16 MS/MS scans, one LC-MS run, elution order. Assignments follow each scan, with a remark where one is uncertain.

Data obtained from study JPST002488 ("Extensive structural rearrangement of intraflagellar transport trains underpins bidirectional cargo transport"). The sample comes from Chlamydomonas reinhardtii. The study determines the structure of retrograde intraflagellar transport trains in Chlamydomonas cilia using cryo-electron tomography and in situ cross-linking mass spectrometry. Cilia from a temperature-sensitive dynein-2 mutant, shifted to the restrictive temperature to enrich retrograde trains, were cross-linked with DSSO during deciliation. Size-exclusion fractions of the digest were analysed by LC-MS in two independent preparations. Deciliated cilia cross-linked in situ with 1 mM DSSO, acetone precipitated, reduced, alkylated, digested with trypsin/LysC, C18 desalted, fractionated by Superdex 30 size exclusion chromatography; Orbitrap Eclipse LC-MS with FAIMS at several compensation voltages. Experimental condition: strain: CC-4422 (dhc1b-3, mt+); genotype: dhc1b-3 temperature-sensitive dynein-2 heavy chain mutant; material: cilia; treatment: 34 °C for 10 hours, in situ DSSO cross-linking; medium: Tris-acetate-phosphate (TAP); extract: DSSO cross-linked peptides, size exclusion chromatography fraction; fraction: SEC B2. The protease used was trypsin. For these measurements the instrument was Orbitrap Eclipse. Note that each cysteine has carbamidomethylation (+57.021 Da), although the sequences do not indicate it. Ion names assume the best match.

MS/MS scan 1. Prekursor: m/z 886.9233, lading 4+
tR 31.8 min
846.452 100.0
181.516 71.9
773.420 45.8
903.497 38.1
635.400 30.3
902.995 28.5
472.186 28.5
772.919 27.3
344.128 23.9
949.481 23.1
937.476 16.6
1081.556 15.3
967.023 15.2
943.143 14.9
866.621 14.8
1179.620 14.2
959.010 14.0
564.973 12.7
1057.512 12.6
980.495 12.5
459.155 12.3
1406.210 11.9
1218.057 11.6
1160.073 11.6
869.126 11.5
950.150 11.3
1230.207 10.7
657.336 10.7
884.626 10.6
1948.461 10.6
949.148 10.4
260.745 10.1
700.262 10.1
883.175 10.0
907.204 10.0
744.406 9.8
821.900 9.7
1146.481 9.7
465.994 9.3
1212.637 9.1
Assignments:
635.40: y5
744.41: y13(2+)
772.92: y14(2+)
846.45: y15(2+)
903.00: y16(2+)
967.02: y17(2+)
1081.56: y19(2+)
1179.62: y21(2+)
949.15: y26(3+)
700.26: b6
344.13: DPM internal
459.16: DPMD internal
472.19: PMDQ internal
773.42: y14(2+) 13C
903.50: y16(2+) 13C
949.48: y26(3+) 13C
ID: (ac)-ADPMDQPSTSDPVDNQIFGEQGGLRPDHPLLR
Est. probability: 90%
Alternatives: none
Formula: C151H234N44O53S | Calculated mass: 3543.6689 Da

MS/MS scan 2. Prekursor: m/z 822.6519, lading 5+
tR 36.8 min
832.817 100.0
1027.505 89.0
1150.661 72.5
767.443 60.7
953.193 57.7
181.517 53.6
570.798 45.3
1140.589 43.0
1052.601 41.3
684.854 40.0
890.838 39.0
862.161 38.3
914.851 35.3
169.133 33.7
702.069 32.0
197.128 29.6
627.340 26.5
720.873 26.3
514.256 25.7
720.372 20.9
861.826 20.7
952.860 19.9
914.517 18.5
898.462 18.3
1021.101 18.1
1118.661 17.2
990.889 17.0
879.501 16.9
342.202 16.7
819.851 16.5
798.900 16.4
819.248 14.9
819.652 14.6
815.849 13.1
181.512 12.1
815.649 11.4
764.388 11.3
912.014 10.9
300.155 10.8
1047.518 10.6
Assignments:
912.01: y17(2+)
1052.60: y20(2+)
702.07: y20(3+)
1150.66: y22(2+)
767.44: y22(3+)
832.82: y24(3+)
861.83: y25(3+)
890.84: y26(3+)
914.52: y27(3+)
952.86: y28(3+)
898.46: b9
1027.51: b10
514.26: b10(2+)
1140.59: b11
570.80: b11(2+)
627.34: b12(2+)
684.85: b13(2+)
720.37: b14(2+)
1118.66: y22-CH4SO(2+)
819.25: precursor-NH3(5+)
169.13: PV-CO internal
197.13: PV internal
300.16: LDA internal
342.20: VEI internal
720.87: b14(2+) 13C
862.16: y25(3+) 13C
914.85: y27(3+) 13C
953.19: y28(3+) 13C
ID: VTVHSTSSVEILDASSPVPVPAIGPGRKPPLLVM(ox)DLATNK
Est. probability: 90%
Alternatives: none
Formula: C182H306N48O57S | Calculated mass: 4108.2242 Da | Taxon: Chlamydomonas reinhardtii

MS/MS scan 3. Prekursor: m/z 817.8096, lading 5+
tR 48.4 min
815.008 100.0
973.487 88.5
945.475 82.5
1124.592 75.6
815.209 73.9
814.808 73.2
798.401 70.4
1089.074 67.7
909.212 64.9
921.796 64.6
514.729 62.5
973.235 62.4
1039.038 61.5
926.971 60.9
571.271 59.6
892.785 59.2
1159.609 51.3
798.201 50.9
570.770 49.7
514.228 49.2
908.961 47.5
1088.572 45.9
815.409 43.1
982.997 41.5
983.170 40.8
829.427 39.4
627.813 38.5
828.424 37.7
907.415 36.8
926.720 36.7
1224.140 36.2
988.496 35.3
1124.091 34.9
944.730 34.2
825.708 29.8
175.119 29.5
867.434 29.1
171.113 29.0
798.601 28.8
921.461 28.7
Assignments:
175.12: y1
828.42: y6
514.23: b10(2+)
570.77: b11(2+)
973.49: y17-NH3(2+)
171.11: a2
514.73: b10(2+) 13C
571.27: b11(2+) 13C
829.43: y6 13C
ID: TPDAATFADHLLASGGDGAAAVLASRPAPGTPYHYVIYDR
Est. probability: 60%
Alternatives: none

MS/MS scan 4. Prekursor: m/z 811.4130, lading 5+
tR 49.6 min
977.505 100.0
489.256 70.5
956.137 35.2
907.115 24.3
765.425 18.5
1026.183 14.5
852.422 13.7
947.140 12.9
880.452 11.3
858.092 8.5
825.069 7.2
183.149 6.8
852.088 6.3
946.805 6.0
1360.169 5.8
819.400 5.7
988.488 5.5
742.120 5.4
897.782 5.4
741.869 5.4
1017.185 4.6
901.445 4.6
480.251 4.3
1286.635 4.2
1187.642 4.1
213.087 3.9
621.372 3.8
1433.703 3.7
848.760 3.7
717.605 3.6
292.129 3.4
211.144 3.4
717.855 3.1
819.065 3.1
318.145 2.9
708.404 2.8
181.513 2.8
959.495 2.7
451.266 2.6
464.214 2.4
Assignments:
451.27: y3
621.37: y5
708.40: y6
765.43: y7
880.45: y8
977.51: y9
489.26: y9(2+)
1187.64: y11
464.21: b4
825.07: b22(3+)
1286.64: b23(2+)
858.09: b23(3+)
1360.17: b24(2+)
907.12: b24(3+)
1433.70: b25(2+)
956.14: b25(3+)
988.49: b26(3+)
1026.18: b27(3+)
959.50: y9-H2O
480.25: y9-H2O(2+)
318.15: b3-H2O
183.15: PL-CO internal
211.14: PL internal
213.09: PD internal
292.13: YQ internal
ID: ATYQVTFRPLTMSTPDRPHEGSVFFPIPDGSGLLYR
Est. probability: 90%
Alternatives: none
Formula: C185H278N48O53S | Calculated mass: 4052.0255 Da | Taxon: Chlamydomonas reinhardtii

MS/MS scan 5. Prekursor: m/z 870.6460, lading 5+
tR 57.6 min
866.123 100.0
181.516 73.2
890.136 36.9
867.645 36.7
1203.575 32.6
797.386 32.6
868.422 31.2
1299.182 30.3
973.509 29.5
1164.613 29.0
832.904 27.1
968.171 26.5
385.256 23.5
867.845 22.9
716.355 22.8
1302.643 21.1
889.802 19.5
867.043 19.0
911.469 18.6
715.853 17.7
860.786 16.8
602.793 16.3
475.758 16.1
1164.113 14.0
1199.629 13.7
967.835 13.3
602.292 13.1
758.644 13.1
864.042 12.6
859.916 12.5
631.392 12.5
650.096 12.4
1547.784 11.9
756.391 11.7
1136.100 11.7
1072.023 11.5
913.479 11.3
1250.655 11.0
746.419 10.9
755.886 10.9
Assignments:
385.26: y3
631.39: y5
746.42: y6
911.47: b8
1203.58: b10
602.29: b10(2+)
1302.64: b11
715.85: b12(2+)
797.39: b13(2+)
832.90: b14(2+)
868.42: b15(2+)
973.51: y9-H2O
1547.78: y14-H2O
1136.10: y20-NH3(2+)
1164.11: y21-H2O(2+)
1164.61: y21-NH3(2+)
1199.63: y22-H2O(2+)
1250.66: y23-NH3(2+)
1299.18: y24-NH3(2+)
859.92: b15-NH3(2+)
867.04: precursor-H2O(5+)
602.79: b10(2+) 13C
716.36: b12(2+) 13C
ID: VRDLQNGQYEVQYAAPTAGPYLIHVAFNELGTSDFVPIR
Est. probability: 90%
Alternatives: none
Formula: C198H298N52O59 | Calculated mass: 4348.1917 Da

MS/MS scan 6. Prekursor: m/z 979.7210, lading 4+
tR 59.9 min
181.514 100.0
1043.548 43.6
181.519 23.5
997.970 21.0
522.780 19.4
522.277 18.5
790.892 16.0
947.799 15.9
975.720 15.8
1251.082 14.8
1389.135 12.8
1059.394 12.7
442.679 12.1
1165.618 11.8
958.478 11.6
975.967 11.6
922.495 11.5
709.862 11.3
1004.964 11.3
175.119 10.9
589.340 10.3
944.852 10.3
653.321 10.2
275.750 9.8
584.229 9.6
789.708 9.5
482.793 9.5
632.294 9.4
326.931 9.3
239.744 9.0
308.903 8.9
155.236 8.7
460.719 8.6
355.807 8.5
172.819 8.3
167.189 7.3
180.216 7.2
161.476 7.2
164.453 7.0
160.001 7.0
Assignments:
175.12: y1
589.34: y5
1043.55: y9
522.28: y9(2+)
790.89: b14(2+)
997.97: b18(2+)
522.78: y9(2+) 13C
ID: KLSDGSLMTFSHIYPMDAVFDTMADVPEEVATNKR
Est. probability: 60%
Alternatives: none

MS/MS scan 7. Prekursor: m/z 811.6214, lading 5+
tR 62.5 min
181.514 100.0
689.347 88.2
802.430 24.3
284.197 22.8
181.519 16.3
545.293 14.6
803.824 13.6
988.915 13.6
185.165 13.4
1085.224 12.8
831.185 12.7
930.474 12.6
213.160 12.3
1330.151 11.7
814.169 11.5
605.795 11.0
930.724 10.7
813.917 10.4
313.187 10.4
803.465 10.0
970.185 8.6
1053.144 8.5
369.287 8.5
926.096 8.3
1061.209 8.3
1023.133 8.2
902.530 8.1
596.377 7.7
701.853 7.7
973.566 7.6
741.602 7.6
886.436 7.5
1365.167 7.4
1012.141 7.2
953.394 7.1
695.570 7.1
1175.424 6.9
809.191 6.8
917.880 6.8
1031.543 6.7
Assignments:
545.29: y5
689.35: y7
802.43: y8
213.16: b2
284.20: b3
596.38: b6
1061.21: b29(3+)
185.17: a2
313.19: AIQ internal
ID: LVAIQAFGDFCVLATKGENPGEHILILCNAIGSPVDSK
Est. probability: 60%
Alternatives: none

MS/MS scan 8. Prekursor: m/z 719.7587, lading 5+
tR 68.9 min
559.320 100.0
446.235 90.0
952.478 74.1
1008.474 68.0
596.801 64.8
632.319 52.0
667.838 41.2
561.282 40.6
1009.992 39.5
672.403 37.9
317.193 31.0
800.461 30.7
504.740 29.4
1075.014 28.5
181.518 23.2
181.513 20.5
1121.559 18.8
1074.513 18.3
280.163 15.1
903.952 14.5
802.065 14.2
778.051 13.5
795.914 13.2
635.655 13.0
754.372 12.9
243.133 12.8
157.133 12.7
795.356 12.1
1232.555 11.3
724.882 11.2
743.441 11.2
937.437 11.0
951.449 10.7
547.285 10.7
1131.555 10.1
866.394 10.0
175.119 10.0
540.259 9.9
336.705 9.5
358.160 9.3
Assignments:
175.12: y1
317.19: y3
446.24: y4
559.32: y5
280.16: y5(2+)
672.40: y6
336.71: y6(2+)
743.44: y7
800.46: y8
795.91: y15(2+)
903.95: y17(2+)
952.48: y18(2+)
1009.99: y19(2+)
1074.51: y20(2+)
754.37: y21(3+)
778.05: y22(3+)
937.44: b9
1008.47: b10
504.74: b10(2+)
1121.56: b11
561.28: b11(2+)
596.80: b12(2+)
632.32: b13(2+)
667.84: b14(2+)
951.45: b28(3+)
243.13: LE internal
358.16: LED internal
1075.01: y20(2+) 13C
ID: DLAQHSGLDALAAALEDPSEGVRDEAYGALIEAAR
Est. probability: 99%
Alternatives: none
Formula: C153H244N44O56 | Calculated mass: 3593.7598 Da | Taxon: Chlamydomonas reinhardtii

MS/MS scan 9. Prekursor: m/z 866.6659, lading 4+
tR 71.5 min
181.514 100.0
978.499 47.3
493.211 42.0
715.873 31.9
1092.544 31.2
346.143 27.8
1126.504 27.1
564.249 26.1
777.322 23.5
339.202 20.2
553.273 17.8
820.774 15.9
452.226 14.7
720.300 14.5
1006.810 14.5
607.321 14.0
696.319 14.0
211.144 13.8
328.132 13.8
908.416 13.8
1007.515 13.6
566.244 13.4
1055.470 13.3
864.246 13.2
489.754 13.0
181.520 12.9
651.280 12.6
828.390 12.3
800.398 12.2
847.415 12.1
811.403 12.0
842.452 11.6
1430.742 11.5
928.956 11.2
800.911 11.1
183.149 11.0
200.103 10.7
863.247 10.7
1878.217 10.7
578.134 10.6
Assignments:
452.23: y3
553.27: y4
978.50: y8
489.75: y8(2+)
1092.54: y9
1430.74: y12
715.87: y12(2+)
346.14: b3
493.21: b4
564.25: b5
651.28: b6
908.42: b9
800.40: y14-NH3(2+)
328.13: b3-H2O
720.30: b7-H2O
777.32: b8-H2O
183.15: LP-CO internal
211.14: LP internal
339.20: PLQ internal
ID: (ac)-ATMFASSGLPPAM(ox)EGLVEDAPLQNPNTLTYNR
Est. probability: 90%
Alternatives: none
Formula: C150H235N39O51S2 | Calculated mass: 3462.6436 Da | Taxon: Chlamydomonas reinhardtii

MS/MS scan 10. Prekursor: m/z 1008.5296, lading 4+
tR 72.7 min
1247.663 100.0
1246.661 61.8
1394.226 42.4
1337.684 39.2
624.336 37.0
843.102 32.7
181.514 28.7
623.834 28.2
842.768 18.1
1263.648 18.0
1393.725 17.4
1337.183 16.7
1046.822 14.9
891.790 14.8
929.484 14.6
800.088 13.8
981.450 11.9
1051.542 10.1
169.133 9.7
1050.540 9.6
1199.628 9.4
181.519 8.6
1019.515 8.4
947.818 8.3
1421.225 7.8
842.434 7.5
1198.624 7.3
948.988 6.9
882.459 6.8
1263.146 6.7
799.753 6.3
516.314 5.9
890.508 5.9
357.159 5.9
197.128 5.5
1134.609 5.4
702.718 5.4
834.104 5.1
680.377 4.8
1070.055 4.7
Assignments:
516.31: y4
890.51: y7
1050.54: y8
1246.66: y10
623.83: y10(2+)
680.38: y11(2+)
1198.62: b21(2+)
1263.15: b22(2+)
842.43: b22(3+)
357.16: PVC internal
624.34: y10(2+) 13C
842.77: b22(3+) 13C
843.10: b22(3+) 13C2
1051.54: y8 13C
1263.65: b22(2+) 13C
ID: KDINLILSHIDVDRDGLVSYEEFIPVCFQVLVER
Est. probability: 60%
Alternatives: none

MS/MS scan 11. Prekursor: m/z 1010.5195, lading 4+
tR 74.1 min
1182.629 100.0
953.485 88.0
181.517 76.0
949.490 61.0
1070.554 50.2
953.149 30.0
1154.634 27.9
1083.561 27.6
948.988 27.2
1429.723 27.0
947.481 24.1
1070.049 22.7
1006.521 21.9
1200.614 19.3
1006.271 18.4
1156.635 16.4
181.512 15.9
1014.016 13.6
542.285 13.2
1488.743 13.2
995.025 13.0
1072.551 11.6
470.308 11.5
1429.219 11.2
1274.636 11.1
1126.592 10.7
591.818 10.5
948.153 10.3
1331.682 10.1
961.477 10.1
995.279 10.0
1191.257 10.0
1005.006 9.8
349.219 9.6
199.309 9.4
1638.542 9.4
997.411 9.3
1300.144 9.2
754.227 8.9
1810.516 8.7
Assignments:
948.99: y17(2+)
1070.05: y19(2+)
1126.59: y20(2+)
1429.22: y25(2+)
953.15: y25(3+)
470.31: b4
1083.56: b10
542.29: b10(2+)
1182.63: b11
591.82: b11(2+)
1154.63: a11
1006.27: precursor-NH3(4+)
949.49: y17(2+) 13C
953.49: y25(3+) 13C
1006.52: precursor-NH3(4+) 13C
1070.55: y19(2+) 13C
1429.72: y25(2+) 13C
ID: SLIRPDVNMGVPTLM(ox)M(ox)ILEPNVVWEHTQAFVSAVGR
Est. probability: 60%
Alternatives: none

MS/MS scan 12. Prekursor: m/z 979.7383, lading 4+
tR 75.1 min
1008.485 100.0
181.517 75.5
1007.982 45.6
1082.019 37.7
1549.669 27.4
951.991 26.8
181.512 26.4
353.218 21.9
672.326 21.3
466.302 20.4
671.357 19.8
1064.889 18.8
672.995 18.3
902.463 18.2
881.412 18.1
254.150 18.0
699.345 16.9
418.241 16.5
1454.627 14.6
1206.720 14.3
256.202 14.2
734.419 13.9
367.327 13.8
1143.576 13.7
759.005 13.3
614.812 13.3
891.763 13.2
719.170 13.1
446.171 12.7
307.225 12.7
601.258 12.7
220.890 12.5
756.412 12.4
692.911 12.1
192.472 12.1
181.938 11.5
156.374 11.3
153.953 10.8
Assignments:
1549.67: y13
881.41: y15(2+)
1007.98: y18(2+)
672.33: y18(3+)
699.35: b6
1008.49: y18(2+) 13C
ID: FLSHDVPLFNGIVSDLFPGVVLPEPDYGHLM(ox)EAM(ox)K
Est. probability: 60%
Alternatives: none

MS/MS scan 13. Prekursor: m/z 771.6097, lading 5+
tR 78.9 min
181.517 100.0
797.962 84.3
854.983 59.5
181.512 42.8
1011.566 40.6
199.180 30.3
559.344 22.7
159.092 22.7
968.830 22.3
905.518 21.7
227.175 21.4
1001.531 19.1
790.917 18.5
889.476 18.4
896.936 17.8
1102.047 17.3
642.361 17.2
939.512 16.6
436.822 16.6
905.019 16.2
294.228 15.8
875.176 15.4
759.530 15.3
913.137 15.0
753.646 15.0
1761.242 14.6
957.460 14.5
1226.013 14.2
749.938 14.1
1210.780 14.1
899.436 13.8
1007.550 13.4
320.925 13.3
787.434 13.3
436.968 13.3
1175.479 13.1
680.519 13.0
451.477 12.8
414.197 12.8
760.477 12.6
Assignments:
559.34: y5
797.96: y15(2+)
854.98: y16(2+)
1011.57: y19(2+)
227.18: b2
787.43: b7
1001.53: b9
199.18: a2
414.20: IDGQ internal
159.09: imm W
ID: LLIDGQFVDSTTENWLDVVNPANQDVLGKLPLTTK
Est. probability: 60%
Alternatives: none

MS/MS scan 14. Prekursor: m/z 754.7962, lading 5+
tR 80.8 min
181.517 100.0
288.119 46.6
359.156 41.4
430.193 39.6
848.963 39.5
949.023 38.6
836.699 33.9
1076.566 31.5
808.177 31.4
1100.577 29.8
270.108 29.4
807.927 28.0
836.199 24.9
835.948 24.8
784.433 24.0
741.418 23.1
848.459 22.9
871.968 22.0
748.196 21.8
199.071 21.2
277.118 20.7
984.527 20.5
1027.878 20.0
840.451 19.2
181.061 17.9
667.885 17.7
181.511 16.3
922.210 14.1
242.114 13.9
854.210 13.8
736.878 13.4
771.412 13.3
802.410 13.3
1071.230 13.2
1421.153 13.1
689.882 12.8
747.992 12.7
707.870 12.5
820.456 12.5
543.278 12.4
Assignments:
784.43: y14(2+)
848.46: y15(2+)
771.41: y21(3+)
984.53: y26(3+)
1076.57: y28(3+)
288.12: b3
359.16: b4
430.19: b5
543.28: b6
199.07: b2-H2O
270.11: b3-H2O
848.96: y15(2+) 13C
ID: (ac)-SSAAALFEPLRSWLSSESLQSFVSQHTHSIIALK
Est. probability: 60%
Alternatives: none

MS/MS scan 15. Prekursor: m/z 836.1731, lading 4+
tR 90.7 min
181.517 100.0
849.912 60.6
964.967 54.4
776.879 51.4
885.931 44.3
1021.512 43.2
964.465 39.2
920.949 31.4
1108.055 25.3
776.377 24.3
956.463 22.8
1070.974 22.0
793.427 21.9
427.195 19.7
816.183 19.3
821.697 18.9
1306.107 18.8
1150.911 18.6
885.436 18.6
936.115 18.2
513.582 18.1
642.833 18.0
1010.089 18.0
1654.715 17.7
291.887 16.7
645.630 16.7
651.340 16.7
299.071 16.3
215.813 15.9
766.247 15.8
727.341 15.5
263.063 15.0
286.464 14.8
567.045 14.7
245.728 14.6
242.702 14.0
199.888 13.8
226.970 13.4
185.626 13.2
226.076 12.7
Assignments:
776.38: y15(2+)
849.91: y16(2+)
885.44: y17(2+)
920.95: y18(2+)
964.47: y19(2+)
427.20: b6-H2O
964.97: y19(2+) 13C
ID: GSAASAAVSNSLLTALSAAFGAAEGALHQQVEEGR
Est. probability: 60%
Alternatives: none

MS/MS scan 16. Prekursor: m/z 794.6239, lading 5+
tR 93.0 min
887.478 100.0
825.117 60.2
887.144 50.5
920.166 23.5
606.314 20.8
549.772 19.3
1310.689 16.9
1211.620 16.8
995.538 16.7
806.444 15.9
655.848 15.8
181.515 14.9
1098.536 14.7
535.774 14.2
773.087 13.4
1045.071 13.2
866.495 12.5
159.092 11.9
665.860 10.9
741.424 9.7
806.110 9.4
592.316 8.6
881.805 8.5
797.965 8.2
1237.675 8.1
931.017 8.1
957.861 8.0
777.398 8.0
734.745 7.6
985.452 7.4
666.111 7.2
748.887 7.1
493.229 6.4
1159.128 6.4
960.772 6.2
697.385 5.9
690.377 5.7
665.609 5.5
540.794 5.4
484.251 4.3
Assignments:
741.42: y14(2+)
797.97: y15(2+)
866.50: y16(2+)
931.02: y17(2+)
995.54: y18(2+)
1045.07: y19(2+)
734.75: y20(3+)
1159.13: y21(2+)
773.09: y21(3+)
806.11: y22(3+)
825.12: y23(3+)
887.14: y24(3+)
920.17: y25(3+)
957.86: y26(3+)
985.45: b10
493.23: b10(2+)
1098.54: b11
549.77: b11(2+)
1211.62: b12
606.31: b12(2+)
1310.69: b13
655.85: b13(2+)
748.89: b14(2+)
777.40: b15(2+)
159.09: imm W
806.44: y22(3+) 13C
887.48: y24(3+) 13C
ID: MGGGPVRDTNLLVWGVDLVEEHLMAFAGIPVRPPVAR
Est. probability: 90%
Alternatives: none
Formula: C179H286N50O48S2 | Calculated mass: 3968.0917 Da | Taxon: Chlamydomonas reinhardtii